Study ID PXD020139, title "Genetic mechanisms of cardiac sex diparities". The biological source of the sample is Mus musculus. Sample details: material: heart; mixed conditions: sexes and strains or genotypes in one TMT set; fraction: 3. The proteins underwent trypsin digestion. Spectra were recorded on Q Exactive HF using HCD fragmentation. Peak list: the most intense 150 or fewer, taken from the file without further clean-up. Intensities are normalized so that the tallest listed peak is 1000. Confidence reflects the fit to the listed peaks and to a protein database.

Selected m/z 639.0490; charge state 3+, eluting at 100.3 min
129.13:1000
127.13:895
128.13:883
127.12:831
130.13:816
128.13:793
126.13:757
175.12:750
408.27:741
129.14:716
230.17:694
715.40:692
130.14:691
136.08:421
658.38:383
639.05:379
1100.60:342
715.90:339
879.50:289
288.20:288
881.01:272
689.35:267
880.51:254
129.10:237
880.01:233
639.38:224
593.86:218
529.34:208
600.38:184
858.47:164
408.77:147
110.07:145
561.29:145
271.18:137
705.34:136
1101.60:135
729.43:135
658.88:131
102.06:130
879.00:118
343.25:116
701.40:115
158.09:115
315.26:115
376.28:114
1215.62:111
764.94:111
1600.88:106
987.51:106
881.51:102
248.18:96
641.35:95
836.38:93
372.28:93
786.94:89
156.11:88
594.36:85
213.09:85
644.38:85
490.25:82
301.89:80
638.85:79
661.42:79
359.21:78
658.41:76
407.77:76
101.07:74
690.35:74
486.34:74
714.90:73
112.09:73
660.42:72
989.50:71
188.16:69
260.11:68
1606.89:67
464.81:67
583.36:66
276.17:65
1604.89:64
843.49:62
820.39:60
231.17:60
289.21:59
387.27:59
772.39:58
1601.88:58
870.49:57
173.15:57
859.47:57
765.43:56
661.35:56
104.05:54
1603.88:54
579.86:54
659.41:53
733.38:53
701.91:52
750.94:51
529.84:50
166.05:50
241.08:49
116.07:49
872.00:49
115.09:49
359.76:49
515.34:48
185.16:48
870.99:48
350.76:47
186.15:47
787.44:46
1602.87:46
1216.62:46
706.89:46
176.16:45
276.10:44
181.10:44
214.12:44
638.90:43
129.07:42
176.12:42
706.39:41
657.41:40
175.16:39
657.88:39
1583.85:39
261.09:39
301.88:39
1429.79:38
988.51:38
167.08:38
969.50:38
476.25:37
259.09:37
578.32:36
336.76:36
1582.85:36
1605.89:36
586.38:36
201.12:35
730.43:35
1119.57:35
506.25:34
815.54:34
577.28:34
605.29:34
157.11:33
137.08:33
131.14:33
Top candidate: [+229.1629]-LK[+229.1629]DLEEENVVLR - high
Molecular formula: C79[13C]8H149N19[15N]2O26; Calculated monoisotopic mass: 1914.1192 Da; Precursor mass error: +3.1 ppm; Share of listed intensity explained: 70%; Residues the ladder does not order: none
Fragment assignments:
- y1, 175.12
- y2, 288.20
- y3, 387.27
- y4, 486.34
- y5, 600.38
- y6, 729.43
- y7, 858.47
- y8, 987.51
- y9, 1100.60
- y10, 1215.62
- y11++, 786.94
- b1, 343.25
- b2++, 350.76
- b3, 815.54
- b3++, 408.27
- b4++, 464.81
- b5++, 529.34
- b6++, 593.86
- b7++, 658.38
- b8, 1429.79
- b8++, 715.40
- b9++, 764.94
- y1-H2O, 157.11
- y1-NH3, 158.09
- y2-NH3, 271.18
- y5-NH3, 583.36
- y8-H2O, 969.50
- b8-H2O++, 706.39
- b8-NH3++, 706.89
- a1, 315.26
- p+++, 639.05
- internal NV, 214.12
- internal EE-H2O, 241.08
- internal EE, 259.09
- internal K[+229.1629]DL, 586.38
- imm E, 102.06
- imm R-NH3, 112.09
- tag ion, 230.17
- tag reporter, 126.13
- tag reporter, 127.12
- tag reporter, 127.13
- tag reporter, 128.13
- tag reporter, 128.13
- tag reporter, 129.13
- tag reporter, 129.14
- tag reporter, 130.13
- tag reporter, 130.14
- tag reporter, 131.14
- y1 13C, 176.12
- tag ion 13C, 231.17
- y2 13C, 289.21
- b3++ 13C, 408.77
- b5++ 13C, 529.84
- b6++ 13C, 594.36
- p+++ 13C, 639.38
- b7++ 13C, 658.88
- b8++ 13C, 715.90
- y6 13C, 730.43
- b9++ 13C, 765.43
- y11++ 13C, 787.44
- y7 13C, 859.47
- y8 13C, 988.51
- y9 13C, 1101.60
- y10 13C, 1216.62